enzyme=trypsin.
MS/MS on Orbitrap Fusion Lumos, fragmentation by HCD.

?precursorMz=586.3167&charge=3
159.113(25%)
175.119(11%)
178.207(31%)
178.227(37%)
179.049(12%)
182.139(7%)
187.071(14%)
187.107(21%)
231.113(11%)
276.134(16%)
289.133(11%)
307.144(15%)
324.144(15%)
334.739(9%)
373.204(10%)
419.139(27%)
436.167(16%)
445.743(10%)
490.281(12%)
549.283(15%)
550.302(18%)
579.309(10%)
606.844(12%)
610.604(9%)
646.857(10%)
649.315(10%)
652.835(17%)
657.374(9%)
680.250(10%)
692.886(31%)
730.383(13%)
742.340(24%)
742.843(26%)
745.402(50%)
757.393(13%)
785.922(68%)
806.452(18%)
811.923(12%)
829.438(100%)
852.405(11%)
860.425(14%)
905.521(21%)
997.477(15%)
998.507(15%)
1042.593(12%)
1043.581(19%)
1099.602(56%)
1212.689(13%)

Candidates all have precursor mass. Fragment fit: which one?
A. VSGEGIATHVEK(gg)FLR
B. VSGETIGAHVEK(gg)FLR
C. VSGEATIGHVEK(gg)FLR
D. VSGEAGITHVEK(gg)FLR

Candidate C. Compare the matched b and y ions: 9 for A, 9 for B, 14 for C and 10 for D.

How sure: 99%
Fragment assignments:
ion	m/z
a2	159.113
y1	175.119
internal GE	187.071
b2	187.107
y8^2+	550.302
y9^2+	606.844
b12-18^2+	652.835
y10^2+	657.374
y11^2+	692.886
y13^2+	785.922
y5	806.452
y14^2+	829.438
b9	852.405
y6	905.521
y7	1042.593
y8	1099.602
y9	1212.689